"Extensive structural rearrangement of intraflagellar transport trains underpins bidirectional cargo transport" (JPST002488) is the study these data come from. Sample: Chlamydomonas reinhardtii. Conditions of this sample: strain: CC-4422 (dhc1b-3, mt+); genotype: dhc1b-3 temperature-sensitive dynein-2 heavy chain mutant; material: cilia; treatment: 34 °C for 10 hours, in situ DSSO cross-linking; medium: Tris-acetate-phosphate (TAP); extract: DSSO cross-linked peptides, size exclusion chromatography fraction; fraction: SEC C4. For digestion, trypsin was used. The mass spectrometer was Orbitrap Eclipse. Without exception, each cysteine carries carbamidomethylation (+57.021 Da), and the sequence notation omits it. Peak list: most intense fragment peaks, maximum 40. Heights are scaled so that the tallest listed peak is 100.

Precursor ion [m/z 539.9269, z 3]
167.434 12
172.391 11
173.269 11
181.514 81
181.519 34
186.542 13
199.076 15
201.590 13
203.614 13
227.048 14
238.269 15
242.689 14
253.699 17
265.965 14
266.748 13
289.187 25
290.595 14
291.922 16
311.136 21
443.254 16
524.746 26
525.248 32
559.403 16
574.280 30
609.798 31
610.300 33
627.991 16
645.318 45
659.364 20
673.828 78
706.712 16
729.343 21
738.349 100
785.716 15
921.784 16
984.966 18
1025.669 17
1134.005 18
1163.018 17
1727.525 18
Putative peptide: AAEGAAVACRDAADAAK (90%)
Modifications: only the fixed ones
Precursor error: +0.7 ppm
Explained intensity: 46%
Bonds covered: 7 of 16
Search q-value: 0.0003
Taxon: Chlamydomonas reinhardtii
Precursor neutral mass: 1616.759 Da
Identified fragments: [(289.187, "y3+"), (524.746, "y10++"), (574.280, "y11++"), (609.798, "y12++"), (645.318, "y13++"), (673.828, "y14++"), (738.349, "y15++"), (729.343, "y15-H2O++"), (311.136, "b4-H2O+"), (525.248, "y10++ M+1"), (610.300, "y12++ M+1")]